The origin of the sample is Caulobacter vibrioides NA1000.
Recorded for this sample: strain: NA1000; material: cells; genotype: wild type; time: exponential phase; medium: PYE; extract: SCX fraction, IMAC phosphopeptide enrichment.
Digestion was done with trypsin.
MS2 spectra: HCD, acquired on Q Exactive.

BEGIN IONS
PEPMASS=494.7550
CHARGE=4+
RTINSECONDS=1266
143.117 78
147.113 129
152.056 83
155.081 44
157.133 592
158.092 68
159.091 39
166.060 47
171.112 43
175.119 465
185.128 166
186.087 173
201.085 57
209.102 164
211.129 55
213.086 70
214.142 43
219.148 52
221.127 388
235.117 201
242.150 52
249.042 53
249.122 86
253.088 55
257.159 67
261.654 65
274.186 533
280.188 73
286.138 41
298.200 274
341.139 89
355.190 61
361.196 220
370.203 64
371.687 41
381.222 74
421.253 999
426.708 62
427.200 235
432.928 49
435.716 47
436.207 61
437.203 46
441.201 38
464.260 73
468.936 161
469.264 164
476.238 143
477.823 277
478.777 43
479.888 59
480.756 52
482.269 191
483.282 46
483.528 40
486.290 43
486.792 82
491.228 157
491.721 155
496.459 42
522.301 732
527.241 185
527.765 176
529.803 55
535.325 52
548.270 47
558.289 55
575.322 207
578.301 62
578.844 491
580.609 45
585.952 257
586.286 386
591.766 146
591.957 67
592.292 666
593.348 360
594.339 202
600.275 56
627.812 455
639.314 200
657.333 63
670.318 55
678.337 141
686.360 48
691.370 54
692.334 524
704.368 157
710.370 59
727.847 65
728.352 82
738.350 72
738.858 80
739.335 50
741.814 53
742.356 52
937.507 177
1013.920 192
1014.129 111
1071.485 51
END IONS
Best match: ALQGLHRYDEAEATFVR - very strong
Calculated mass: 1974.9912 Da | Precursor mass error: -0.1 ppm | Share of listed intensity explained: 49% | Cleavages seen: 11 of 16 | Protein match: Tetratricopeptide repeat-containing 2OG-Fe(II) oxygenase (CCNA_02909, A0A0H3CAZ9) | Organism: Caulobacter vibrioides
Assignments:
y3: 421.253
y4: 522.301
b10^2+: 592.292
a2: 157.133
y2: 274.186
b12^2+: 692.334
y1: 175.119
b11^2+: 627.812
internal TF-CO: 221.127
y5-H2O: 575.322
b9^2+: 527.765
internal QG: 186.087
b2: 185.128
y6-H2O: 704.368
y10-H2O^2+: 591.766
internal TF: 249.122
b13^2+ isotope: 728.352
y12-H2O^2+ isotope: 738.858
internal GL-CO: 143.117
y12-H2O^2+: 738.350
y1-NH3: 158.092
y2-NH3: 257.159
b13^2+: 727.847
y4^2+: 261.654
b4: 370.203
internal EA: 201.085
y11-NH3^2+: 670.318
y3^2+: 211.129
internal LQ: 242.150
b5: 483.282
internal GL: 171.112